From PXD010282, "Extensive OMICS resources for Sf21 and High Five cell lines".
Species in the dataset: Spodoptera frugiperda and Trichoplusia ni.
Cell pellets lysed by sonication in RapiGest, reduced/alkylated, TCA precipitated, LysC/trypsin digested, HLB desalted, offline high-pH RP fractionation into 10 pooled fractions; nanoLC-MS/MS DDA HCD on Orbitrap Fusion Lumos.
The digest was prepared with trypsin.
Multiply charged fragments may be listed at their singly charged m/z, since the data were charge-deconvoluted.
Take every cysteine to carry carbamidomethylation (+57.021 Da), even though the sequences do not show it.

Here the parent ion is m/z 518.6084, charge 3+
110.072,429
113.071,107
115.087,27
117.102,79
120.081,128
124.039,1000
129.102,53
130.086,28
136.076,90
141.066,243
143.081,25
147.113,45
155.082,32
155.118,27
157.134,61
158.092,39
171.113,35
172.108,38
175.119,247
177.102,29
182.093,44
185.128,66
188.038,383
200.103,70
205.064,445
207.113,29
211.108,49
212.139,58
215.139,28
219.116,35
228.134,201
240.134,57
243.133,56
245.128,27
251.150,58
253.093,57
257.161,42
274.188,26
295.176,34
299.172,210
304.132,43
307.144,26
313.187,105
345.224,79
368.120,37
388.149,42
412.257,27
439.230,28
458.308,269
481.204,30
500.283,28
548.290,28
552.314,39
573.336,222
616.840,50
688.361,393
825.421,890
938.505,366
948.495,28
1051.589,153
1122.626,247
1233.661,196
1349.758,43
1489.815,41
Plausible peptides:
1) GM(+15.99)VQALLHDDIAVR - 99%
Mods: oxidation on M2
Chemical formula: C66H112N20O21S
Calculated mass: 1552.8032 Da
Intensity explained: 68%
Bonds covered: 12 of 13
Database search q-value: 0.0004
Observed mass: 1552.803 Da
Fragment ions:
ion	m/z
immonium H	110.072
b(2)-CH4SO	141.066
int. AL-CO	157.134
y(1)-NH3	158.092
int. AV	171.113
int. QA-CO	172.108
y(1)	175.119
int. AL	185.128
int. QA	200.103
b(2)	205.064
int. VQ	228.134
b(3)-CH4SO	240.134
int. LH	251.150
int. HD	253.093
y(2)-NH3	257.161
y(2)	274.188
int. VQA	299.172
b(3)	304.132
int. QAL	313.187
y(3)	345.224
int. HDD	368.120
int. VQAL	412.257
b(5)-CH4SO	439.230
y(4)	458.308
int. LHDD	481.204
b(6)-CH4SO	552.314
y(5)	573.336
y(11)-H2O^2	616.840
y(6)	688.361
y(7)	825.421
y(8)	938.505
y(9)	1051.589
y(10)	1122.626
y(11)-NH3	1233.661
y(12)	1349.758